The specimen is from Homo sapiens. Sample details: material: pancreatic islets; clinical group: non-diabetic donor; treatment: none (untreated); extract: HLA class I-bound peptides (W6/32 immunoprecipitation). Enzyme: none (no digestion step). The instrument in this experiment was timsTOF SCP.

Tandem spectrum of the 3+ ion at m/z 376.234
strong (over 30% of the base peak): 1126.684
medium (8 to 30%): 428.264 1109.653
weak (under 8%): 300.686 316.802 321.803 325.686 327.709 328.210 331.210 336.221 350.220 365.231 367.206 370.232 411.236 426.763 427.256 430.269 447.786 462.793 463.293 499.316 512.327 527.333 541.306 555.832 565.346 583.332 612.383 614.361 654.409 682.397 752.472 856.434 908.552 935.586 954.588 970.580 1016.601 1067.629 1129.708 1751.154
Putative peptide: RLRSSVPGVR - confident
Molecular formula: C47H87N19O13
Matched intensity: 67%
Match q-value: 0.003
Protein: Vimentin (VIM, P08670)
Location: 69-78
Organism: Homo sapiens
Peaks accounted for: 300.686 = b5 2+, 331.210 = y3, 350.220 = b6 2+, 370.232 = precursor-H2O 3+, 411.236 = y4-NH3, 427.256 = b8 2+, 428.264 = y4, 527.333 = y5, 583.332 = b5-NH3, 614.361 = y6, 682.397 = b6-NH3, 970.580 = y9, 1126.684 = precursor